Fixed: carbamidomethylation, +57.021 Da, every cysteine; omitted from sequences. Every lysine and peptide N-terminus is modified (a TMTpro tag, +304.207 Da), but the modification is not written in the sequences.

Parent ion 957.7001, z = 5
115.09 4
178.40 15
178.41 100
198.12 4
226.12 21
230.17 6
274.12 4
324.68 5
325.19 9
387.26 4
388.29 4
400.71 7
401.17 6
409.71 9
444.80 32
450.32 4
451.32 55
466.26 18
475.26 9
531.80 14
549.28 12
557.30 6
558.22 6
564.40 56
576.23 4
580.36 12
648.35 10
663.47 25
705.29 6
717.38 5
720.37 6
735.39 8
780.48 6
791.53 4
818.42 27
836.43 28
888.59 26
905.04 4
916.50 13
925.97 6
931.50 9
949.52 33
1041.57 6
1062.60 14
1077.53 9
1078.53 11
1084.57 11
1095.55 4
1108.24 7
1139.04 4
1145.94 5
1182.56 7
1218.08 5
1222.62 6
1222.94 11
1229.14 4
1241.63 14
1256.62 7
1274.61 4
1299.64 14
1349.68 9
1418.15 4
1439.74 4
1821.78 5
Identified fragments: 198.12 (int(PQ-CO)), 226.12 (int(PQ)), 325.19 (int(PQV)), 401.17 (int(IGDD)), 444.80 (y5++), 451.32 (y1), 549.28 (b2), 564.40 (y2), 648.35 (b3), 663.47 (y3), 717.38 (b4-H2O), 735.39 (b4), 791.53 (y4), 818.42 (b5-H2O), 836.43 (b5), 888.59 (y5), 905.04 (y10++), 931.50 (b6-H2O), 949.52 (b6), 1062.60 (b7), 1084.57 (y20+++), 1108.24 (y21+++), 1145.94 (y22+++), 1222.62 (y24+++), 1222.94 (b25+++), 1241.63 (y25+++), 1256.62 (b26+++), 1299.64 (b27+++), 1349.68 (b10)
Assignment: EDVSTLIGDDLASCKDETDESSKEETEPQVLK
Conf.: confident
Calculated mass: 4783.4591 Da
Explained intensity: 59%
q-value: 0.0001
Protein's organism: Homo sapiens
Observed mass: 4783.464 Da
Residues the ladder does not order: E1-D2, S13-S22, K23-E25

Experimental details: The sample was taken from Homo sapiens. The study tests whether degrading MDM2 (KTX-049, KT-253) activates p53 more potently than inhibiting it (DS-3032) in Merkel cell carcinoma. In this dataset, virus-positive MCC cell lines MKL-1 and WaGa were treated in triplicate with DMSO, KTX-049 or DS-3032 for 1 or 24 h. Their proteomes were profiled by TMT multiplexing, with each run being one fraction of a cell-line plex. The peptides result from digestion with trypsin. Instrument used: Orbitrap Fusion Lumos. Fragmentation used: HCD.